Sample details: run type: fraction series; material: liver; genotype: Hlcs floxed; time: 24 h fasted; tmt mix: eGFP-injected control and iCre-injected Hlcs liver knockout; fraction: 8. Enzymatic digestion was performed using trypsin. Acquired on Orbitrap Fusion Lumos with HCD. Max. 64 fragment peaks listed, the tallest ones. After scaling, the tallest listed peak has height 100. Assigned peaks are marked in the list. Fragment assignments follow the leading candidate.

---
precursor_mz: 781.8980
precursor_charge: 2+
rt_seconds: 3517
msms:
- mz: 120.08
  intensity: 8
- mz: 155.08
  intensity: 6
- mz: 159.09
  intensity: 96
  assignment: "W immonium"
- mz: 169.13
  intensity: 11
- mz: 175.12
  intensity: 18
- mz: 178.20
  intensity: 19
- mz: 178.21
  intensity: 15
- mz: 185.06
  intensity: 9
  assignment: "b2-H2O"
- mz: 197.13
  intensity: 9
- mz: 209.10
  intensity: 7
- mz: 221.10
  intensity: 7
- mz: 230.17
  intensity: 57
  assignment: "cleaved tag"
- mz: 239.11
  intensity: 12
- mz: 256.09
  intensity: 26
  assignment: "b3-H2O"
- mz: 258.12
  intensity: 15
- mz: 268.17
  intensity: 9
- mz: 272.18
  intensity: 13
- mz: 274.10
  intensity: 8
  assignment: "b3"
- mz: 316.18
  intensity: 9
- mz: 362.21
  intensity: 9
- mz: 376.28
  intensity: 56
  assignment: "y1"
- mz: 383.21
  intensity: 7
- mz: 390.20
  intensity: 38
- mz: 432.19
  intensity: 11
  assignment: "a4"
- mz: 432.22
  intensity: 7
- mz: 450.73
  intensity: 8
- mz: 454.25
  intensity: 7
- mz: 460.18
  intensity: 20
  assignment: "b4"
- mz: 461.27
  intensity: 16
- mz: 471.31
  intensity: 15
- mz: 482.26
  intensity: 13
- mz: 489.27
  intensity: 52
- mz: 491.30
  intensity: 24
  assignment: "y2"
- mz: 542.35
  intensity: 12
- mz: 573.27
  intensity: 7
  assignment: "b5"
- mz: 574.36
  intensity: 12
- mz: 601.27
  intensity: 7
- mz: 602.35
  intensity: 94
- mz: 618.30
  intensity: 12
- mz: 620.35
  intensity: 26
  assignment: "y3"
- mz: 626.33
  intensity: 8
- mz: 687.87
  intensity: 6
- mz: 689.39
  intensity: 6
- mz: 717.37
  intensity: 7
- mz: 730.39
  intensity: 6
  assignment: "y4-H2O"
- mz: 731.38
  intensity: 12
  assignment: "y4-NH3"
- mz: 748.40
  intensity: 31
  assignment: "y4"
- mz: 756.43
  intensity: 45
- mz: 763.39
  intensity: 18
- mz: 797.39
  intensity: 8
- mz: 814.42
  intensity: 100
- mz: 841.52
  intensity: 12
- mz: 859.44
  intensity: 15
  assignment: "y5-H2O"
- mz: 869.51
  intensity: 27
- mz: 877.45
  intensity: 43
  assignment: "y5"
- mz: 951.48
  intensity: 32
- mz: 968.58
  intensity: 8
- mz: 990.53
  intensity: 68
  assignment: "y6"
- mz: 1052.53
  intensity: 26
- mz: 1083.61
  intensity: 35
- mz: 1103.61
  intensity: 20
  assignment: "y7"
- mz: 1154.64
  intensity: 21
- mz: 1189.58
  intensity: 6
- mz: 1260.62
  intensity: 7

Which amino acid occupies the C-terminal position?
Lysine, symbol K.

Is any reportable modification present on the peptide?
Yes, the peptide is modified: a TMT 6/10/11-plex tag on K11.

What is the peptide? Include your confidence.
DSAWILEQEDK(+229.16) (confidence 0.99)

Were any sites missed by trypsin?
No missed sites.

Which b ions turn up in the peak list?
b3, b4 and b5.

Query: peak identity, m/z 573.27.
That's b5 at m/z 573.27, in other words the first 5 residues (DSAWI), charge 1+.

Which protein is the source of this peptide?
Poly(A) RNA polymerase, mitochondrial (Mtpap, Q9D0D3), residues 507 to 517.